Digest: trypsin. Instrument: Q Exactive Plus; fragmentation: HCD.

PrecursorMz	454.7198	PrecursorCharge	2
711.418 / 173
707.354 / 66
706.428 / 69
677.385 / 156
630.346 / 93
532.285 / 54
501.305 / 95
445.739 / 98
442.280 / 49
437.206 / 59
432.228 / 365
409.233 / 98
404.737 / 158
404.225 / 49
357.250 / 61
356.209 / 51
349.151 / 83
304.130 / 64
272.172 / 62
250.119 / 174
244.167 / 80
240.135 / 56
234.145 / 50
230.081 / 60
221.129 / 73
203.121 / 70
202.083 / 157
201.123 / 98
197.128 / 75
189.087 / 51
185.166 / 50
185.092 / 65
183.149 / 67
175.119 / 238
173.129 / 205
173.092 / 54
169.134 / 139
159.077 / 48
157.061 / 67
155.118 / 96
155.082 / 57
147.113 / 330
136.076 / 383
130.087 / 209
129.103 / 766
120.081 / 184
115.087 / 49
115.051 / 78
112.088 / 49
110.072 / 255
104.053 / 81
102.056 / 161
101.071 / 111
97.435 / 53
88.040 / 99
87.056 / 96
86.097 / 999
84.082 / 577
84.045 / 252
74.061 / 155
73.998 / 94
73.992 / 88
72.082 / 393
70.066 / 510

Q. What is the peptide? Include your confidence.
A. SNFQPGMK (prob. 0.98)

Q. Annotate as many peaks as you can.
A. imm P at 70.066, imm Q-NH3 at 84.045, imm K-NH3 at 84.082, imm N at 87.056, imm Q at 101.071, imm M at 104.053, imm F at 120.081, y1-H2O at 129.103, y1-NH3 at 130.087, y1 at 147.113, b2 at 202.083, b3 at 349.151, y4 at 432.228, y6 at 707.354

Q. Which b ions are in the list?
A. b2 and b3.

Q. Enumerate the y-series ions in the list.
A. y1, y4 and y6.